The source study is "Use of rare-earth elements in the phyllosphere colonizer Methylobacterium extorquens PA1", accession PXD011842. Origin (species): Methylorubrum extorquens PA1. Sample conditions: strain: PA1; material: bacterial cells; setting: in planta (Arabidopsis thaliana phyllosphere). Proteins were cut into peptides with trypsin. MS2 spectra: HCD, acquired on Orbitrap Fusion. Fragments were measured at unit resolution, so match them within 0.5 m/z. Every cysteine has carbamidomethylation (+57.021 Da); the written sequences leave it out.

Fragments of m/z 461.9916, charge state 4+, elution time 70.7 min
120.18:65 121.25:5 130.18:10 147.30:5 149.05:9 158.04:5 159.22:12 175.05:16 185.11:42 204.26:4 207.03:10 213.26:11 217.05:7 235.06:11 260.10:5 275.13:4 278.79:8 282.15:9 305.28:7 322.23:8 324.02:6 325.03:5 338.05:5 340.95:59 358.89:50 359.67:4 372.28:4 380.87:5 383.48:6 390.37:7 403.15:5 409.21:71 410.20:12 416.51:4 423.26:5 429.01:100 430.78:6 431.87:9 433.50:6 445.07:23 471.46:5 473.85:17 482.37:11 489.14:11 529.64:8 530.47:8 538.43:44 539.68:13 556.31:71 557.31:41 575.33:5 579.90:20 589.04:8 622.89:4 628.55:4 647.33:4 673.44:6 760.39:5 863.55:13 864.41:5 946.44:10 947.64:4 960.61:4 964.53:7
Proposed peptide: VLSVHHWTDTLFSFR [0.99]
Elemental formula: C87H125N23O22
Precursor mass error: +0.2 ppm
Backbone bonds with an ion: 9 of 14
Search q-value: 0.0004
Residues the ladder does not order: V1-L2, S3-H6, W7-T8
Fragment matches:
m/z 120.18: imm. F
m/z 159.22: imm. W
m/z 175.05: y1
m/z 185.11: a2
m/z 213.26: b2
m/z 278.79: y4^2
m/z 282.15: b3-18
m/z 322.23: y2
m/z 409.21: y3
m/z 410.20: y3 isotope
m/z 538.43: b9^2
m/z 556.31: y4
m/z 579.90: b10-18^2
m/z 589.04: b10^2
m/z 673.44: b6
m/z 960.61: b8